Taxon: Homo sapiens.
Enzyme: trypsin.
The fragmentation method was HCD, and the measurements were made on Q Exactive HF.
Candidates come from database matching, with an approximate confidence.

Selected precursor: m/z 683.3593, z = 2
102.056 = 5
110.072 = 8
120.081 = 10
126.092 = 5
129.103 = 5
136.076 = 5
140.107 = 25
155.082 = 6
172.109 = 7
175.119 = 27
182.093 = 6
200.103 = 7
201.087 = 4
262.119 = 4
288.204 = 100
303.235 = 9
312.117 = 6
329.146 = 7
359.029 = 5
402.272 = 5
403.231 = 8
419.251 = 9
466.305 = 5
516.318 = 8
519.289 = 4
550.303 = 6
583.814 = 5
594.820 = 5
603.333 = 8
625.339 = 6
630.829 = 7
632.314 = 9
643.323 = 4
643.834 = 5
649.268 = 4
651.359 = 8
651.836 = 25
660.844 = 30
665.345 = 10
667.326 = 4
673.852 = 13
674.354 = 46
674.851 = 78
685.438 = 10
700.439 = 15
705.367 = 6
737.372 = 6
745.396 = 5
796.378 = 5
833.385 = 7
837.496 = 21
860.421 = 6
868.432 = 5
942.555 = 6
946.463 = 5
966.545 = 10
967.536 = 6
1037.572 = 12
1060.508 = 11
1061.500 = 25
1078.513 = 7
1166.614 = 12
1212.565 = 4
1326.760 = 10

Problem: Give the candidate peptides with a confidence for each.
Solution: QAEAEHK[+56.0262]IDLR (probable)

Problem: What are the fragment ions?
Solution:
- 175.119: y1
- 288.204: y2
- 403.231: y3
- 516.318: y4
- 700.439: y5
- 837.496: y6
- 419.251: y6^2
- 966.545: y7
- 1037.572: y8
- 519.289: y8^2
- 1166.614: y9
- 583.814: y9^2
- 200.103: b2
- 329.146: b3
- 1078.513: b9
- 182.093: b2-H2O
- 312.117: b3-NH3
- 833.385: b7-NH3
- 946.463: b8-NH3
- 1060.508: b9-H2O
- 1061.500: b9-NH3
- 172.109: a2
- 674.354: precursor-H2O^2
- 674.851: precursor-NH3^2
- 201.087: int. AE
- 550.303: int. HK[+56.0262]ID
- 102.056: Imm-E
- 110.072: Imm-H

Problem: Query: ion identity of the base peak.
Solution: The identity of the m/z 288.204 peak is y2: the last 2 residues (LR), charge 1+.

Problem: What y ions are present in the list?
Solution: y1, y2, y3, y4, y5, y6, y7, y8 and y9.